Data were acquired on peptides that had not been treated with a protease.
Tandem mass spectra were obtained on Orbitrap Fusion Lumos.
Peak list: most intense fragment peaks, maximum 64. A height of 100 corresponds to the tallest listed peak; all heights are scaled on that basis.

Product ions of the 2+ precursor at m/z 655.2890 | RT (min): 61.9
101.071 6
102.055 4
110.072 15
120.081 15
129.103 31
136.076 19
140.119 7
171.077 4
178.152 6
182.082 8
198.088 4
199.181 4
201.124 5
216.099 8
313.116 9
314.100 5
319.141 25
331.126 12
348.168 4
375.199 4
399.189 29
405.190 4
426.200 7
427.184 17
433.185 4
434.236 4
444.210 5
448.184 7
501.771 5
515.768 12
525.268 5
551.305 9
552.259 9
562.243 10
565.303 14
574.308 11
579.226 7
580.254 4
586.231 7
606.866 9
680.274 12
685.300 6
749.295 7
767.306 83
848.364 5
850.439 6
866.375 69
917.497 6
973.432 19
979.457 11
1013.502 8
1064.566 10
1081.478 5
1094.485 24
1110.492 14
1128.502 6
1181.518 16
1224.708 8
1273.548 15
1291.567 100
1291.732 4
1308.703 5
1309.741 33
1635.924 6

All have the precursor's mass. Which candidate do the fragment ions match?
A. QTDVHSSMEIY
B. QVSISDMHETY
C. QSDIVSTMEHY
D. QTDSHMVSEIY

C, sequence QSDIVSTMEHY.

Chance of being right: 99%
Annotated peaks:
767.306	y6
866.375	y7
319.141	y2
1094.485	y9
973.432	b9-H2O
136.076	immonium Y
427.184	b4-NH3
1181.518	y10
110.072	immonium H
1110.492	b10-H2O
680.274	y5
331.126	b3
979.457	y8
313.116	b3-H2O
216.099	b2
182.082	y1
426.200	b4-H2O
579.226	y4
448.184	y3
749.295	y6-H2O
101.071	a1
1128.502	b10
314.100	b3-NH3
525.268	b5-H2O
848.364	y7-H2O
444.210	b4
198.088	b2-H2O
102.055	immonium E